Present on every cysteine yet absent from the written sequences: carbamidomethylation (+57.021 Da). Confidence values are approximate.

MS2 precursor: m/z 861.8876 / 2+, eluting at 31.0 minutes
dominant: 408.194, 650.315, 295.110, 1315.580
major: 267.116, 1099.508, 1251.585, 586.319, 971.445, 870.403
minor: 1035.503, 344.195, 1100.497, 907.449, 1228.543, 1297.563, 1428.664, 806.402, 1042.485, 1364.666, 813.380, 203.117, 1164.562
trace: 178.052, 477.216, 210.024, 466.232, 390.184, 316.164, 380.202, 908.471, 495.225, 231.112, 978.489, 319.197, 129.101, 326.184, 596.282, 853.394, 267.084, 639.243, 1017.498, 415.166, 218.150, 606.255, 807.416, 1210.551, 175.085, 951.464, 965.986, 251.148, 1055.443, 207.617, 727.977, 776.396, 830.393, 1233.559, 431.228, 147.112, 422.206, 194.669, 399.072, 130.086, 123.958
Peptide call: M(ox)FISEGATGYPSM(ox)TAK 0.99
Modifications: oxidation on M1 and oxidation on M13; Calculated mass: 1721.7641 Da; Explained intensity: 84%; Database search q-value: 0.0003; Order not fixed by the main ion series: M1-F2, P11-S12
Fragment annotation:
  129.101 y1-H2O
  130.086 y1-NH3
  147.112 y1
  218.150 y2
  231.112 b2-CH4SO
  267.116 a2
  295.110 b2
  319.197 y3
  344.195 b3-CH4SO
  380.202 a3
  390.184 b3-H2O
  408.194 b3
  431.228 b4-CH4SO
  466.232 y4
  477.216 b4-H2O
  495.225 b4
  586.319 y6-CH4SO
  606.255 b5-H2O
  650.315 y6
  806.402 y8-CH4SO
  813.380 y7
  870.403 y8
  907.449 y9-CH4SO
  971.445 y9
  978.489 y10-CH4SO
  1035.503 y11-CH4SO
  1042.485 y10
  1055.443 b10-H2O
  1099.508 y11
  1228.543 y12
  1251.585 y13-CH4SO
  1297.563 y13-H2O
  1315.580 y13
  1364.666 y14-CH4SO
  1428.664 y14

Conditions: enzyme=trypsin. Precursors were fragmented using HCD; instrument: LTQ Orbitrap Elite.